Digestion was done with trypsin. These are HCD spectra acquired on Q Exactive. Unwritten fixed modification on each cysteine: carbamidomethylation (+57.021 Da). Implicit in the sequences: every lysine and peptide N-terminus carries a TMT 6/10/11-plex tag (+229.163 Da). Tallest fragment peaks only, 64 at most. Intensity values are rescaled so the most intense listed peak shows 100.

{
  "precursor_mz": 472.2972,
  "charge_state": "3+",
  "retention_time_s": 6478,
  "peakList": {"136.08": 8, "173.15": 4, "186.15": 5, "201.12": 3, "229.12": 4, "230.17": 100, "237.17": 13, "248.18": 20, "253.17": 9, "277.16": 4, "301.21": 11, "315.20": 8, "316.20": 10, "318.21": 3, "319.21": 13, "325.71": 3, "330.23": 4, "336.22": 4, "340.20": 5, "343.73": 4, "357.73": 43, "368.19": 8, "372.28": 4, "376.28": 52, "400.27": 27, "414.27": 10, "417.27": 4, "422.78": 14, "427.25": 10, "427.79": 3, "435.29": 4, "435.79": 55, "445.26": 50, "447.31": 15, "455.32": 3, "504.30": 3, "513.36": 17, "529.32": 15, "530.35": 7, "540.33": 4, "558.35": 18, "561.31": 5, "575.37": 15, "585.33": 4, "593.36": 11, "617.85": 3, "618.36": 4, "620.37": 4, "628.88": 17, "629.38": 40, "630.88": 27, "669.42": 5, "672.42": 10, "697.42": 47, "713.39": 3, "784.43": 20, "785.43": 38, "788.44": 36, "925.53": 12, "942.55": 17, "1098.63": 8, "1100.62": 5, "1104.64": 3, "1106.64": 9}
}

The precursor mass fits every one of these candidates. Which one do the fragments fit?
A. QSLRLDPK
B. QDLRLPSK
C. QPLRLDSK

Option: A; peptide: QSLRLDPK. In terms of matched b and y ions, the counts are 7 for A, 1 for B and 1 for C.

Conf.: very high
Peak assignments: 376.28 y(1)+ | 237.17 y(2)++ | 445.26 b(2)+ | 558.35 b(3)+ | 357.73 b(4)++ | 414.27 b(5)++ | 942.55 b(6)+ | 455.32 y(2)-H2O+ | 427.25 b(2)-H2O+ | 540.33 b(3)-H2O+ | 697.42 b(4)-NH3+ | 925.53 b(6)-NH3+ | 330.23 a(1)+ | 417.27 a(2)+ | 530.35 a(3)+ | 230.17 tag ion